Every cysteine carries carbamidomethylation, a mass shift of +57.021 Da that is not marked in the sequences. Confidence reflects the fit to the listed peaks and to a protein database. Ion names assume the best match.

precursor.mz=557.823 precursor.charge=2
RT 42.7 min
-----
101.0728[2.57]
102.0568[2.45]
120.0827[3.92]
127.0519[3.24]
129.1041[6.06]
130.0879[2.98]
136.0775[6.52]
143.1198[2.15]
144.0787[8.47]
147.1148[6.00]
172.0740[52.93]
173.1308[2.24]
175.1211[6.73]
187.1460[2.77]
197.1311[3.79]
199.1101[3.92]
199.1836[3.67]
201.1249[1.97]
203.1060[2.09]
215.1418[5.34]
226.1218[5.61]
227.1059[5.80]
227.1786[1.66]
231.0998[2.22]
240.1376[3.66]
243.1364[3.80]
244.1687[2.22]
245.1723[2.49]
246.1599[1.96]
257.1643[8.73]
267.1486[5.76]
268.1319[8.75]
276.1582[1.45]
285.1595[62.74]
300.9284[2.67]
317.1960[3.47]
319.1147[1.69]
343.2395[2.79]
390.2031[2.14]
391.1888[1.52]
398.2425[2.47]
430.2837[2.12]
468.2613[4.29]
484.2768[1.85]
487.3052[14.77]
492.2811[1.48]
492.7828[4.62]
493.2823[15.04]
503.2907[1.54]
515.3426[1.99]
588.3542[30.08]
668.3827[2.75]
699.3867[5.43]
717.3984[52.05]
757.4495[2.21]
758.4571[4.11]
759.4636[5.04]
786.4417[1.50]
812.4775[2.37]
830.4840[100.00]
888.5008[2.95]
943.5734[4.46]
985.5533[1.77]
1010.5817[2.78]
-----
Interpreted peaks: 102.0568 is immonium E, 144.0787 is a2, 172.0740 is b2, 175.1211 is y1, 199.1836 is internal-II-CO, 203.1060 is internal-ET-CO, 215.1418 is internal-IE-CO, 227.1786 is internal-II, 231.0998 is internal-ET, 243.1364 is internal-IE, 246.1599 is y2, 257.1643 is a3, 267.1486 is b3-H2O, 268.1319 is b3-NH3, 285.1595 is b3, 317.1960 is y3, 398.2425 is b4, 430.2837 is y4, 487.3052 is y5, 492.2811 is y10-NH3 2+, 588.3542 is y6, 699.3867 is y7-H2O, 717.3984 is y7, 812.4775 is y8-H2O, 830.4840 is y8, 943.5734 is y9
Best candidate: NGIIETGLAAR
Confidence in the match: 0.99
Theoretical neutral mass: 1113.6142 Da
Share of listed intensity explained: 75%
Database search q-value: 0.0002
Taxon: Carnobacterium maltaromaticum
Measured neutral mass: 1113.631 Da

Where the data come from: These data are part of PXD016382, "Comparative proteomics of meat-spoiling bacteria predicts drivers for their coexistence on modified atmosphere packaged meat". The sample was digested using trypsin. Instrument used: Q Exactive HF-X. Fragmentation used: HCD.